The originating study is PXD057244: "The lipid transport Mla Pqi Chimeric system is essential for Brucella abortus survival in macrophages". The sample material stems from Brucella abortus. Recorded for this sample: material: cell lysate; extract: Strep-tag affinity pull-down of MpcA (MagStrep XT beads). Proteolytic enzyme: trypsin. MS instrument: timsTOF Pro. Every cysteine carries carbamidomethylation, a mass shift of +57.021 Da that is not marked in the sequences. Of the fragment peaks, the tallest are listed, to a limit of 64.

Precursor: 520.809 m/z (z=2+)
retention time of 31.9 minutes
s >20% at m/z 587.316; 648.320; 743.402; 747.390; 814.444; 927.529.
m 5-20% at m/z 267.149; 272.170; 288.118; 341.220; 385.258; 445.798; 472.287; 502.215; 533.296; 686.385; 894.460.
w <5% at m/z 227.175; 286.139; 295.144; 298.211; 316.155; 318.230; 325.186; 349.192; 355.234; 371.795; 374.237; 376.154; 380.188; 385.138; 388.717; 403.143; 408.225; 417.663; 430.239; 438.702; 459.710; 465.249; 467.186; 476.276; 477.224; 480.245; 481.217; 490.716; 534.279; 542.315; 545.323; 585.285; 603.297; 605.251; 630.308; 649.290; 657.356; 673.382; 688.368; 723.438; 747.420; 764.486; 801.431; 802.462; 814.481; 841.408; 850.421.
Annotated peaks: 272.17: y2 +PR, 385.26: y3 +L, 472.29: y4 +S, 587.32: y5 +D, 686.39: y6 +V, 743.40: y7 +G, 814.44: y8 +A, 927.53: y9 +I, 227.18: b2 +LI, 298.21: b3 +A, 355.23: b4 +G, 341.22: int IAGV
Proposed sequence: LIAGVDSLPR
Conf.: 0.99
PTMs: none | Chemical formula: C46H81N13O14 | Theoretical neutral mass: 1039.6026 Da | Bonds covered: 8 of 9 | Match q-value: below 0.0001 | Taxon: Brucella abortus | Order taken from the database: P9-R10
Probably co-isolated: FFVDTADVK, charge 2, m/z 521.27; its peaks: 295.14: b2, 533.30: y5, 648.32: y6, 747.39: y7, 894.46: y8